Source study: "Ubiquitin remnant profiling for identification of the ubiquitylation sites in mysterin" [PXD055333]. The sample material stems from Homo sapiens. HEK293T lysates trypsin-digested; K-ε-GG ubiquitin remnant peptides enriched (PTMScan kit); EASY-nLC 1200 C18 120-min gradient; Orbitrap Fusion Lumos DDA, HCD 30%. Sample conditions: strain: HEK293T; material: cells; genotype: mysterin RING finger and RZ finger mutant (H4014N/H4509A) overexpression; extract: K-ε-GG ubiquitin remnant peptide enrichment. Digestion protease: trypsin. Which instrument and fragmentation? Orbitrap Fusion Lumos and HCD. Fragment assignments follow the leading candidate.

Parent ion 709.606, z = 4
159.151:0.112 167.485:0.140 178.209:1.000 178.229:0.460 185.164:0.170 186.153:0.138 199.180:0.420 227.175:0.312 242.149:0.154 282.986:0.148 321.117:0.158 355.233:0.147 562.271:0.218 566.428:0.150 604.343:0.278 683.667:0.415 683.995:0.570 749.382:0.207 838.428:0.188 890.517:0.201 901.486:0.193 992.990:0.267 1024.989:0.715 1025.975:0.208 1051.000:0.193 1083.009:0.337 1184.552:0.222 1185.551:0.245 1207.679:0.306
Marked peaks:
562.271 → y5
838.428 → y13^2
1024.989 → y16^2 +PEM[+15.9949]
683.667 → y16^3
1184.552 → y19^2 +GFD
227.175 → b2 +IL
355.233 → b4 +AG
992.990 → y16-CH4SO^2
199.180 → a2
242.149 → int LAG
683.995 → y16^3 iso1
What it could be:
#1 ILAGLGFDPEM[+15.9949]QNRPTQK[+114.0429]FSGGWR (90%)
Modifications: oxidation on M11 and a diglycine remnant of ubiquitin on K18; Elemental formula: C125H191N37O37S; Calculated monoisotopic mass: 2834.3922 Da; Matched intensity: 44%; Backbone bonds with an ion: 6 of 23; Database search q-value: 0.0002; Organism: Homo sapiens; Neutral mass: 2834.395 Da